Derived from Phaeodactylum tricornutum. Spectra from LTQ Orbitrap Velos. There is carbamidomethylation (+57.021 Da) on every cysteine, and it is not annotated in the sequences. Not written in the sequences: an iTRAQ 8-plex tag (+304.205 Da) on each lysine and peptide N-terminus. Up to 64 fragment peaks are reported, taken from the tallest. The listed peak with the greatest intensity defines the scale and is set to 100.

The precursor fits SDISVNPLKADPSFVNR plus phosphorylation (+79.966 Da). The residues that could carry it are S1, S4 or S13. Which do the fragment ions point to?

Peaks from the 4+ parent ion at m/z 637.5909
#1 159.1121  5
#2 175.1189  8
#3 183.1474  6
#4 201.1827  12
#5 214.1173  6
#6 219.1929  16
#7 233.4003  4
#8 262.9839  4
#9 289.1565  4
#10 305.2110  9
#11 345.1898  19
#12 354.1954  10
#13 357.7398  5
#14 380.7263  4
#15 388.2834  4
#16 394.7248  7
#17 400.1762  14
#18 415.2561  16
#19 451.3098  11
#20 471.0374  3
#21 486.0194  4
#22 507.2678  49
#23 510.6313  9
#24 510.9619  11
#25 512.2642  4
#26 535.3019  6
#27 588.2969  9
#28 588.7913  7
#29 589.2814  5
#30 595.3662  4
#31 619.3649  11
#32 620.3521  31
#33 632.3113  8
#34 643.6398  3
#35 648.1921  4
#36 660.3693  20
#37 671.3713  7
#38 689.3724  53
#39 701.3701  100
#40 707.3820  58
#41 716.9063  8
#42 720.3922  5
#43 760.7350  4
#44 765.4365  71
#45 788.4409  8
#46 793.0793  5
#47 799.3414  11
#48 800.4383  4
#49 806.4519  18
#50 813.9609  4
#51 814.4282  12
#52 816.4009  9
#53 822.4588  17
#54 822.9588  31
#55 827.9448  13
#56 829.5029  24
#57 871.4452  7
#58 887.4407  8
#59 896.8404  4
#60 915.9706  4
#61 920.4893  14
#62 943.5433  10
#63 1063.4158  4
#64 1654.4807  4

The ions y6^2 at 400.1762, b4 at 707.3820 and b5 at 806.4519 fit S13 and not S4. On the basis of b2 at 507.2678, b3 at 620.3521 and b4 at 707.3820, the site that fits is S13, not S1. SDISVNPLKADPS(+79.97)FVNR, with S13 as the site.

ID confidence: 99%
Peaks accounted for:
y1 175.1189
int. VN 214.1173
y2 289.1565
tag ion 305.2110
y6^2 400.1762
b2 507.2678
y4 535.3019
int. KAD 619.3649
b3 620.3521
y9-98^2 660.3693
b4-18 689.3724
y6-98 701.3701
b4 707.3820
y10-98^2 716.9063
y11-98^2 765.4365
b5-18 788.4409
y6 799.3414
b5 806.4519
y11^2 814.4282
y7-98 816.4009
y12-98^2 822.4588
y12-98^2 iso1 822.9588
int. PLKAD 829.5029
y12^2 871.4452
y8-98 887.4407
b6 920.4893